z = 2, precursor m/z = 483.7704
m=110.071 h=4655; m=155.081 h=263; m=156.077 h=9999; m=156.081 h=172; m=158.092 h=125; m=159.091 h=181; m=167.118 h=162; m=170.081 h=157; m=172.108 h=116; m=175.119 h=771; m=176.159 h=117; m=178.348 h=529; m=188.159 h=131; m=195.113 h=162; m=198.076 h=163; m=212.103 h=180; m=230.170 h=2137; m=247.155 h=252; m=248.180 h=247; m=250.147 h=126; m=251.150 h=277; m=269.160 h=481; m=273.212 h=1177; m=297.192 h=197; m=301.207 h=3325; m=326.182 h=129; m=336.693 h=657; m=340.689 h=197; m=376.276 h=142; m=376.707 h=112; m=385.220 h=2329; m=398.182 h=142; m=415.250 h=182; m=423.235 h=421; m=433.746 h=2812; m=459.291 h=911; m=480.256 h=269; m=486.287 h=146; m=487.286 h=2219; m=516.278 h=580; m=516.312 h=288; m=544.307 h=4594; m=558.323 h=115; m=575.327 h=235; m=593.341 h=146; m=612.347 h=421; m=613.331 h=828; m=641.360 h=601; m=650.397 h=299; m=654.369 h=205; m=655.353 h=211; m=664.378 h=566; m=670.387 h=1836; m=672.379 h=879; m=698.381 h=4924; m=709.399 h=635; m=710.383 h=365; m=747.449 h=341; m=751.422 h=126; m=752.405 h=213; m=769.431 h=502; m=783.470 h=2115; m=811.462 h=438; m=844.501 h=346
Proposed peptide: [TMT6plex]-AWGPGLH, very high
Modifications: a TMT 6/10/11-plex tag on the N-terminus
Elemental formula: C43[13C]4H68N11[15N]O10
Precursor mass error: -2.4 ppm
Intensity explained: 71%
Bond coverage: 6 of 6
Neutral mass: 965.526 Da
Cleavage: one end was not made by the enzyme
Order not shown by the fragments: none
Identified fragments: y(1) 156.077 | y(2) 269.160 | y(3) 326.182 | y(4) 423.235 | y(5) 480.256 | b(1) 301.207 | b(2) 487.286 | b(3) 544.307 | b(4) 641.360 | b(5) 698.381 | b(6) 811.462 | y(2)-H2O 251.150 | a(1) 273.212 | a(2) 459.291 | a(3) 516.312 | a(5) 670.387 | a(6) 783.470 | GP internal 155.081 | GPG internal 212.103 | WGPG internal 398.182 | imm H 110.071 | imm W 159.091 | cleaved tag 230.170

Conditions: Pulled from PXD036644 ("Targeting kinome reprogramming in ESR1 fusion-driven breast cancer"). Species listed for the study: Homo sapiens and Mus musculus. Experimental condition: material: patient-derived xenograft tumor; clinical group: ER-positive breast cancer; fraction: 04. Proteolysis was carried out with trypsin. Peptides were fragmented with HCD and the spectra were recorded on LTQ Orbitrap.